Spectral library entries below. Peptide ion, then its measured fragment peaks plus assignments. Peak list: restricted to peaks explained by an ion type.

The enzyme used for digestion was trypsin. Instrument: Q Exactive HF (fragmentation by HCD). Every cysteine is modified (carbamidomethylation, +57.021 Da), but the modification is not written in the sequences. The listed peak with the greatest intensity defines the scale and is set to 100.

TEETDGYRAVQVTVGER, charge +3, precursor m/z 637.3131
136.08  14 = Y immonium
175.12  23 = y(1)
200.14  10 = int VQ-CO
201.12  11 = int VT
203.10  67 = a(2)
213.09  12 = b(2)-H2O
228.13  10 = int VQ
231.10  43 = b(2)
344.16  15 = y(3)-NH3
361.18  12 = y(3)
561.30  10 = y(5)
639.35  12 = y(11)^2
660.37  19 = y(6)
667.86  86 = y(12)^2
725.38  32 = y(13)^2
767.39  10 = y(14)-NH3^2
775.90  58 = y(14)^2
831.42  21 = y(15)-H2O^2
831.92  27 = y(15)-H2O^2+i
840.42  100 = y(15)^2
887.49  11 = y(8)
904.95  13 = y(16)^2
958.53  8 = y(9)
Match probability: 0.99

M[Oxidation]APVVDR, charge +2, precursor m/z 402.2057
70.07  100 = P immonium
72.08  72 = V immonium
88.04  7 = D immonium
112.09  12 = R-NH3 immonium
158.09  13 = y(1)-NH3
175.12  70 = y(1)
191.09  49 = a(2)
219.08  12 = b(2)
290.15  4 = y(2)
293.17  23 = y(5)^2
370.21  15 = parent-CH4SO^2
389.21  14 = y(3)
488.29  4 = y(4)
585.34  56 = y(5)
656.38  12 = y(6)
Match probability: 0.99

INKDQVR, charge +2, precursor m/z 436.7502
72.08  5 = V immonium
84.05  2 = Q-NH3 immonium
84.08  17 = K-NH3 immonium
86.10  100 = L/I immonium
87.06  3 = N immonium
88.04  3 = D immonium
101.07  2 = Q immonium
175.12  6 = y(1)
200.14  2 = a(2)
211.11  4 = b(2)-NH3
228.13  4 = b(2)
243.15  3 = int NK
244.09  1 = int DQ
257.16  2 = y(2)-NH3
274.19  2 = y(2)
314.68  5 = y(5)-NH3^2
323.19  9 = y(5)^2
339.20  1 = b(3)-NH3
371.70  9 = y(6)-NH3^2
380.21  17 = y(6)^2
402.25  13 = y(3)
428.24  4 = parent-NH3^2
517.27  12 = y(4)
645.37  20 = y(5)
742.38  5 = y(6)-NH3
759.41  12 = y(6)
Match probability: 0.99

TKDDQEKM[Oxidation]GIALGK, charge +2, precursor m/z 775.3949
129.10  85 = y(1)-H2O
130.09  7 = y(1)-NH3
147.11  7 = y(1)
186.12  8 = y(2)-H2O
187.11  6 = y(2)-NH3
204.14  71 = y(2)
212.14  7 = b(2)-H2O
230.15  31 = b(2)
317.22  29 = y(3)
345.18  9 = b(3)
388.26  47 = y(4)
641.40  11 = y(7)-CH4SO
660.83  8 = y(12)^2
717.31  10 = b(6)
743.40  100 = parent-CH4SO^2
766.89  10 = parent-NH3^2
1256.64  22 = y(12)-CH4SO
Match probability: 0.99